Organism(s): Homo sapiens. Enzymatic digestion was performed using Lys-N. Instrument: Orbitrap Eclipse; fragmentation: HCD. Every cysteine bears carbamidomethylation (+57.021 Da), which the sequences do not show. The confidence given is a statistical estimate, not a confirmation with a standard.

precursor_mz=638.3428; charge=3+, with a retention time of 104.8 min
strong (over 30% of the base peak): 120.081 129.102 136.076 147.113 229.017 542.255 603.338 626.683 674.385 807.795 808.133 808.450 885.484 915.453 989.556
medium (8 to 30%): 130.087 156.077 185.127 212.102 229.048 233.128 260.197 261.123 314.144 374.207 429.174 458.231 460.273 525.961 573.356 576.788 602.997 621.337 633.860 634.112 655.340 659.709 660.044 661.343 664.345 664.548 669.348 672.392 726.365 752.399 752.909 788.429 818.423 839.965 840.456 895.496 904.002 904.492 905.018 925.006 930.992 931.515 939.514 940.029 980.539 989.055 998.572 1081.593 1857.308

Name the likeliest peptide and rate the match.
KLGLDFPNLPYLIDGTH
Confidence: near certain, 99%

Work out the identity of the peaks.
ion	m/z
b8	885.484
y8	915.453
immonium F	120.081
b6	674.385
immonium Y	136.076
y5	542.255
y6	655.340
y1	156.077
y8^2+	458.231
b9	998.572
int LPY	374.207
y3	314.144
b11-NH3^2+	621.337
y4	429.174

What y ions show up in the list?
y1, y3, y4, y5, y6 and y8.

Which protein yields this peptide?
Glutathione S-transferase Mu 2 (GSTM2, P28161), residues 52 to 68.

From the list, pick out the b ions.
b6, b8 and b9.